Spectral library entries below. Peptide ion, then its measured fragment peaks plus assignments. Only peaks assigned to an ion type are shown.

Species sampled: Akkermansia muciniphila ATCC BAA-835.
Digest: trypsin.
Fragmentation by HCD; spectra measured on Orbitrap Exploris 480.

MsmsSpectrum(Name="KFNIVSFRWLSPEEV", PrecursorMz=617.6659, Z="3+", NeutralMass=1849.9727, ions={1291.732: (101, "b10"), 1231.602: (197, "y10-H2O"), 867.453: (314, "b14^2"), 802.935: (784, "b13^2"), 689.885: (965, "b11^2"), 680.882: (459, "b11-H2O^2"), 646.369: (267, "b10^2"), 602.363: (151, "b5"), 589.832: (107, "b9^2"), 503.297: (240, "b4"), 486.272: (111, "b4-NH3"), 475.300: (187, "a4"), 473.225: (174, "y4"), 356.146: (305, "internal PEE"), 276.171: (101, "b2"), 229.118: (999, "y2-H2O"), 118.086: (909, "y1"), 102.055: (549, "imm(E)")})
Probability: 0.99

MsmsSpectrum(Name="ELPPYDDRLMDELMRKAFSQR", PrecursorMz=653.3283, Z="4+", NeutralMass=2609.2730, ions={790.060: (564, "y19^3"), 757.706: (580, "y18^3"), 736.412: (12, "y6"), 725.354: (78, "y17^3"), 690.856: (15, "y11^2"), 671.003: (26, "y16^3"), 633.336: (162, "y10^2"), 632.658: (135, "y15^3"), 594.314: (28, "y14^3"), 593.044: (999, "y19^4+i"), 592.794: (853, "y19^4"), 568.780: (113, "y18^4+i"), 568.532: (97, "y18^4"), 473.203: (42, "internal PPYD"), 243.134: (54, "b2"), 225.123: (24, "b2-H2O"), 215.139: (240, "a2"), 200.139: (18, "internal KA"), 175.119: (23, "y1"), 136.076: (22, "imm(Y)"), 102.055: (18, "a1")})
Probability: 0.99

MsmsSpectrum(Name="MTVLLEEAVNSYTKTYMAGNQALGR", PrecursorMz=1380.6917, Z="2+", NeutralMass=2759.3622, ions={1944.970: (127, "y18"), 1873.935: (173, "y17"), 1774.866: (440, "y16"), 1660.816: (267, "y15"), 1573.777: (225, "y14"), 1410.722: (411, "y13"), 1372.187: (999, "p-NH3^2"), 1371.695: (352, "p-H2O^2"), 1309.666: (341, "y12"), 1215.116: (204, "y22^2"), 1187.595: (116, "b11"), 1181.573: (744, "y11"), 1158.576: (191, "y21^2"), 1080.527: (460, "y10"), 1037.507: (198, "y19^2"), 986.525: (230, "b9"), 972.983: (190, "y18^2"), 968.513: (137, "b9-H2O"), 937.468: (102, "y17^2"), 917.463: (455, "y9"), 887.933: (91, "y16^2"), 887.457: (397, "b8"), 869.444: (275, "b8-H2O"), 816.416: (287, "b7"), 798.408: (146, "b7-H2O"), 786.422: (512, "y8"), 715.385: (509, "y7"), 687.374: (222, "b6"), 669.366: (155, "b6-H2O"), 658.368: (108, "y6"), 558.334: (226, "b5"), 544.320: (123, "y5"), 540.320: (171, "b5-H2O"), 530.341: (100, "a5"), 445.248: (503, "b4"), 417.254: (193, "a4"), 416.260: (186, "y4"), 345.225: (148, "y3"), 332.164: (398, "b3"), 314.207: (93, "internal TVL"), 314.154: (531, "b3-H2O"), 233.095: (110, "b2"), 232.140: (280, "y2"), 215.085: (119, "b2-H2O"), 175.119: (146, "y1")})
Probability: 0.99

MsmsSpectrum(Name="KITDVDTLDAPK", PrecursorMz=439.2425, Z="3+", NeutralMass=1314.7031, ions={773.404: (165, "b7"), 759.389: (171, "y7"), 755.400: (139, "b7-H2O"), 741.377: (188, "y7-H2O"), 672.356: (403, "b6"), 644.361: (423, "y6"), 557.329: (323, "b5"), 543.315: (444, "y5"), 540.305: (52, "b5-NH3"), 529.337: (130, "a5"), 458.261: (679, "b4"), 441.236: (86, "b4-NH3"), 430.229: (913, "y4"), 413.206: (55, "y4-NH3"), 371.191: (55, "y7-H2O^2"), 343.235: (70, "b3"), 315.203: (331, "y3"), 244.166: (999, "y2"), 242.187: (64, "b2"), 226.155: (134, "y2-H2O"), 147.113: (213, "y1"), 130.086: (98, "y1-NH3"), 129.102: (576, "y1-H2O")})
Probability: 0.99